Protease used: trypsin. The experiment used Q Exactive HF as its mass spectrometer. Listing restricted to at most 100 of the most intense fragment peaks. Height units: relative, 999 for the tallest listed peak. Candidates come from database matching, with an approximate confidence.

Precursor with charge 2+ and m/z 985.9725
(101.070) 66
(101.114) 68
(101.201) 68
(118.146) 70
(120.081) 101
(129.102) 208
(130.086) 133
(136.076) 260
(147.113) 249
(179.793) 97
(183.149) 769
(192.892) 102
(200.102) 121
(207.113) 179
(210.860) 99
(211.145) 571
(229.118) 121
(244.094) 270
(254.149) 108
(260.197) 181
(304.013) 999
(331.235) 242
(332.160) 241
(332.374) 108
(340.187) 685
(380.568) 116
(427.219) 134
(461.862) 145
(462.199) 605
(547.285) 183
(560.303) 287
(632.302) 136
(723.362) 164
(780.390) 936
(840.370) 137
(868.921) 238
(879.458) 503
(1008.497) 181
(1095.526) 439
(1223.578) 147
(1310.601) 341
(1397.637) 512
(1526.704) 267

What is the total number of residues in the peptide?
It contains 18 residues.

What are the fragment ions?
y(7) 780.390
internal PL-CO 183.149
internal PLE 340.187
internal PL 211.145
y(13) 1397.637
y(8) 879.458
y(10) 1095.526
y(12) 1310.601
y(5) 560.303
y(14) 1526.704
imm Y 136.076
y(1) 147.113
y(3) 331.235
b(3) 332.160
y(16)++ 868.921
y(1)-H2O 129.102
y(2) 260.197
y(9) 1008.497
a(2) 207.113
y(6) 723.362
y(11) 1223.578
internal PLES 427.219
y(1)-NH3 130.086
internal EV 229.118
imm Q 101.070

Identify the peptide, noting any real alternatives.
YAPLESSQSEVGYNDALK
Estimated confidence: very high

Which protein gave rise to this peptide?
Oligoendopeptidase (pepF, A0AAI8QGY9), residues 309 to 326.